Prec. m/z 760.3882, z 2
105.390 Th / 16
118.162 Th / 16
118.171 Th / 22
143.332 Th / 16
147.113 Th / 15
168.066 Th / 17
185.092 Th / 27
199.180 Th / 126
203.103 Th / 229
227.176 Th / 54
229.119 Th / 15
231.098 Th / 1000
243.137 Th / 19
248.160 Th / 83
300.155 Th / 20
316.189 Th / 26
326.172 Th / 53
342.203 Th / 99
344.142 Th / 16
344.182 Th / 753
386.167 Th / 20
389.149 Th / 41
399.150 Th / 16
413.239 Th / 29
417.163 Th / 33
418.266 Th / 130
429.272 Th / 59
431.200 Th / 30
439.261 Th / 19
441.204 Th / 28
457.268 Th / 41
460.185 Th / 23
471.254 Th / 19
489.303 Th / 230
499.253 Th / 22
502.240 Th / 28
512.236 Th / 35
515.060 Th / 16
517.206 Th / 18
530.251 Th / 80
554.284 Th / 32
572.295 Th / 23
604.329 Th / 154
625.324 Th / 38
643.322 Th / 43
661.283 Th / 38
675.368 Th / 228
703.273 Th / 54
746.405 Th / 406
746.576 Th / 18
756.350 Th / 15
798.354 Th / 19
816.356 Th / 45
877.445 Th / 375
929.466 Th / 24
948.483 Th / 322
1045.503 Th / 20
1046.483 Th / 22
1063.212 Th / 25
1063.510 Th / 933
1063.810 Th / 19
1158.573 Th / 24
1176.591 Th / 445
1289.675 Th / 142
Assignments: 147.113: y1+ +K, 248.160: y2+ +T, 418.266: y4+ +GI, 489.303: y5+ +A, 604.329: y6+ +D, 675.368: y7+ +A, 746.405: y8+ +A, 877.445: y9+ +M, 948.483: y10+ +A, 1063.510: y11+ +D, 1176.591: y12+ +I, 1289.675: y13+ +L, 231.098: b2+ +TE, 344.182: b3+ +L, 457.268: b4+ +I, 572.295: b5+ +D, 1045.503: y11-H2O+, 1046.483: y11-NH3+, 1158.573: y12-H2O+, 326.172: b3-H2O+, 554.284: b5-H2O+, 625.324: b6-H2O+, 203.103: a2+, 316.189: a3+, 429.272: a4+, 199.180: int(LI-CO), 227.176: int(LI), 229.119: int(ID), 300.155: int(IDA), 342.203: int(LID), 389.149: int(DAMA), 413.239: int(LIDA)
Leading candidate: TELIDAMAADAGITK
Estimated confidence: 99%
Lower-ranked matches: nothing close
Modified residues: none
Formula: C64H110N16O24S
Theoretical neutral mass: 1518.7600 Da
Mass error: +1.2 ppm
Share of listed intensity explained: 88%
Bonds covered: 12 of 14
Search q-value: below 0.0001
Protein's organism: Cellulophaga lytica
Residues the ladder does not order: T1-E2, G12-I13

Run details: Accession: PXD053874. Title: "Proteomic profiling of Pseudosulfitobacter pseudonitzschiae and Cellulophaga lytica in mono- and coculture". The study covers Cellulophaga lytica and Pseudosulfitobacter pseudonitzschiae. Sample details: material: cells from agar colonies; medium: RMAR agar (1.2% agar). Enzyme: trypsin. Fragmentation was carried out by HCD, with Orbitrap Exploris 480 as the instrument.